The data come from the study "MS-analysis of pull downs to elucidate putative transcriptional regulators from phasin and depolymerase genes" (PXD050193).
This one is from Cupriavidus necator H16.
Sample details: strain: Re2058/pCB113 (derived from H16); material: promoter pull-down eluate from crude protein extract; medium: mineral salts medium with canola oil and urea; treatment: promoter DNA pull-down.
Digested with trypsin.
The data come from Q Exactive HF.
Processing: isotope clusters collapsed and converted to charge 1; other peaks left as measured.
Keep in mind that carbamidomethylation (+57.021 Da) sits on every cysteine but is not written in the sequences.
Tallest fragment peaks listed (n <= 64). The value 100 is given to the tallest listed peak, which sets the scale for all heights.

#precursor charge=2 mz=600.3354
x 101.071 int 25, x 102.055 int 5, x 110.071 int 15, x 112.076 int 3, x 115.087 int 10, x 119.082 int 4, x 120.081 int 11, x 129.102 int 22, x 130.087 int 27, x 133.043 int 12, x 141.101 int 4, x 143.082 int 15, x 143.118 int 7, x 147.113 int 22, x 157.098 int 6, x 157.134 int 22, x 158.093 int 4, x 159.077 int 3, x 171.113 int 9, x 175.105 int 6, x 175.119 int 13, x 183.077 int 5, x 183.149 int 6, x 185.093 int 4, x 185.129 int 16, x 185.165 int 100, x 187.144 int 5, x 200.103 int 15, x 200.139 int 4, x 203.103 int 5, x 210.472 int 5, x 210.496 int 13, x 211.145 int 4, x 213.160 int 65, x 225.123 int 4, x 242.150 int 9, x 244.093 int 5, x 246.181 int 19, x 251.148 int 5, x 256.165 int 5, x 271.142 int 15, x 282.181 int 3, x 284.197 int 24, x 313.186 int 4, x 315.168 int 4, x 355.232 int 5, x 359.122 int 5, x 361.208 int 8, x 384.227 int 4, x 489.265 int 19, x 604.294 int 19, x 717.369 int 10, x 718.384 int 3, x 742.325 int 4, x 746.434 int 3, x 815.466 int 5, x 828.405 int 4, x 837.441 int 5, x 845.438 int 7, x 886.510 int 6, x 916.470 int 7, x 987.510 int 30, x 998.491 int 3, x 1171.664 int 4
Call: VLAAQLDGADVK
Match confidence: 0.99
Other possibilities: none found
Modified residues: none | Elemental formula: C52H90N14O18 | Error: +0.4 ppm | Matched intensity: 72% | Bonds covered: 9 of 11 | Organism: Cupriavidus necator
Fragment matches:
x 101.071 int 25 annotation imm(Q), x 102.055 int 5 annotation ?, x 110.071 int 15 annotation ?, x 112.076 int 3 annotation ?, x 115.087 int 10 annotation internal AA-CO, x 119.082 int 4 annotation ?, x 120.081 int 11 annotation ?, x 129.102 int 22 annotation y1-H2O, x 130.087 int 27 annotation y1-NH3, x 133.043 int 12 annotation ?, x 141.101 int 4 annotation ?, x 143.082 int 15 annotation internal AA, x 143.118 int 7 annotation ?, x 147.113 int 22 annotation y1, x 157.098 int 6 annotation ?, x 157.134 int 22 annotation internal LA-CO, x 158.093 int 4 annotation ?, x 159.077 int 3 annotation ?, x 171.113 int 9 annotation ?, x 175.105 int 6 annotation ?, x 175.119 int 13 annotation ?, x 183.077 int 5 annotation ?, x 183.149 int 6 annotation ?, x 185.093 int 4 annotation ?, x 185.129 int 16 annotation internal LA, x 185.165 int 100 annotation a2, x 187.144 int 5 annotation ?, x 200.103 int 15 annotation internal AQ, x 200.139 int 4 annotation ?, x 203.103 int 5 annotation ?, x 210.472 int 5 annotation ?, x 210.496 int 13 annotation ?, x 211.145 int 4 annotation ?, x 213.160 int 65 annotation b2, x 225.123 int 4 annotation ?, x 242.150 int 9 annotation internal QL, x 244.093 int 5 annotation internal DGA, x 246.181 int 19 annotation y2, x 251.148 int 5 annotation ?, x 256.165 int 5 annotation internal LAA, x 271.142 int 15 annotation internal AAQ, x 282.181 int 3 annotation ?, x 284.197 int 24 annotation b3, x 313.186 int 4 annotation internal AQL, x 315.168 int 4 annotation ?, x 355.232 int 5 annotation b4, x 359.122 int 5 annotation internal DGAD, x 361.208 int 8 annotation y3, x 384.227 int 4 annotation ?, x 489.265 int 19 annotation y5, x 604.294 int 19 annotation y6, x 717.369 int 10 annotation y7, x 718.384 int 3 annotation ?, x 742.325 int 4 annotation ?, x 746.434 int 3 annotation ?, x 815.466 int 5 annotation ?, x 828.405 int 4 annotation y8-NH3, x 837.441 int 5 annotation ?, x 845.438 int 7 annotation y8, x 886.510 int 6 annotation ?, x 916.470 int 7 annotation y9, x 987.510 int 30 annotation y10, x 998.491 int 3 annotation ?, x 1171.664 int 4 annotation ?